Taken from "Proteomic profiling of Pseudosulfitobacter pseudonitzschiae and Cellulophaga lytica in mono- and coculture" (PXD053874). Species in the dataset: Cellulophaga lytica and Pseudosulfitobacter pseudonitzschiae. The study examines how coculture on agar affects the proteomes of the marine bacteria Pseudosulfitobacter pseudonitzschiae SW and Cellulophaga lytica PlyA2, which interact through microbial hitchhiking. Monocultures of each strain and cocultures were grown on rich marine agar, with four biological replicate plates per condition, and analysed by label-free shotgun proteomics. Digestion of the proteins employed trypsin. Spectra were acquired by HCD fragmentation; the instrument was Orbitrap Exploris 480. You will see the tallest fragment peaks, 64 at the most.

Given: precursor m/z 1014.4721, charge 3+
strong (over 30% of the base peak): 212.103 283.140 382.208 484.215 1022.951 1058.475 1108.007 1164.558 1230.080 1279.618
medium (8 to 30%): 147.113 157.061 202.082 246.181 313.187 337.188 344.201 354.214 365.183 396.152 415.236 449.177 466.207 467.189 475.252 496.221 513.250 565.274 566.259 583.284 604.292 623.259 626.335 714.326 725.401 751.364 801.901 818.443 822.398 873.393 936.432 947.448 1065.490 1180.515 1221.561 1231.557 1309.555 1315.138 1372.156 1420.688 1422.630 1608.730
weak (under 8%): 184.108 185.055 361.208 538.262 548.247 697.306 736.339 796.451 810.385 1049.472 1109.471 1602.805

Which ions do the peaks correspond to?
147.113	y1
184.108	NP-CO internal
185.055	b2-NH3
202.082	b2
212.103	NP internal
246.181	y2
283.140	PNA internal
344.201	VMI internal
361.208	y3
382.208	PNAV internal
396.152	b4-NH3
415.236	AVMI internal
466.207	b5-H2O
467.189	b5-NH3
475.252	y4
484.215	b5
513.250	PNAVM internal
565.274	b6-H2O
566.259	b6-NH3
583.284	b6
604.292	y5
623.259	PSDHW internal
626.335	PNAVMI internal
697.306	b7-NH3
714.326	b7
736.339	PSDHWI internal
751.364	y6
810.385	b15++
822.398	y7
873.393	y14++
936.432	y8
947.448	y25+++
1022.951	y17++
1049.472	y18-H2O++
1058.475	y18++
1065.490	y9
1108.007	y19++
1164.558	y20++
1180.515	y10
1221.561	y21-NH3++
1230.080	y21++
1279.618	y22++
1309.555	y11
1315.138	y23++
1372.156	y24++
1420.688	y25++
1422.630	y12
1608.730	y13

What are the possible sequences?
SNPNAVMIVAPSDHWIEDENAFENDVK
Reliability: firm